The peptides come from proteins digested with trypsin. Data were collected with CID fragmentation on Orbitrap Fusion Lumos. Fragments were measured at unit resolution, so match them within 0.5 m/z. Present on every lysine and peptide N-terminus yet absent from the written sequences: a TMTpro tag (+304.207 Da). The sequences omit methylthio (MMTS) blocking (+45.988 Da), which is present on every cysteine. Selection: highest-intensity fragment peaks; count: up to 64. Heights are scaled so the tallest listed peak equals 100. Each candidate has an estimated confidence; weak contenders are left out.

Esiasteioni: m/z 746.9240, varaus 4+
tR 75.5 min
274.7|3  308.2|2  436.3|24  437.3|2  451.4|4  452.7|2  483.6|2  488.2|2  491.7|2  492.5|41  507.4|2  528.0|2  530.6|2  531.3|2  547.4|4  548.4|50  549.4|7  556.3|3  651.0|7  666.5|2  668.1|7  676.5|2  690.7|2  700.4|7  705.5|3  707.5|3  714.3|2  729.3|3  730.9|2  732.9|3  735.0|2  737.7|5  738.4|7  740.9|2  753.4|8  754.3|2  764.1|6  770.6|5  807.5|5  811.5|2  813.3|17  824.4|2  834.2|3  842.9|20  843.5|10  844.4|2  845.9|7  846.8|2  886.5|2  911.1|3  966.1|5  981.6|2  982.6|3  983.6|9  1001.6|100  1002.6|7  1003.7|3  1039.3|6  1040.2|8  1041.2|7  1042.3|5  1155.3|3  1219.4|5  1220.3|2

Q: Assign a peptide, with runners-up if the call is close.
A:
#1 KTYITDPVSAPCAPPLQPK: 99%

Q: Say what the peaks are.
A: 1001.6 b3 or b13++ | 548.4 y2 | 492.5 y6++ | 842.9 b10++ | 983.6 y6 | 651.0 y9++ | 549.4 y2 isotope | 764.1 b8++ | 966.1 b12++ | 807.5 b9++ | 1219.4 b17++ | 451.4 y1 | 274.7 y2++ | 1155.3 b16++ | 528.0 y7++ | 531.3 y2-NH3

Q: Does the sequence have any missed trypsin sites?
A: 1 found, after K1.

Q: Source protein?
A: Lipoma-preferred partner (LPP, Q93052), residues 353 to 371.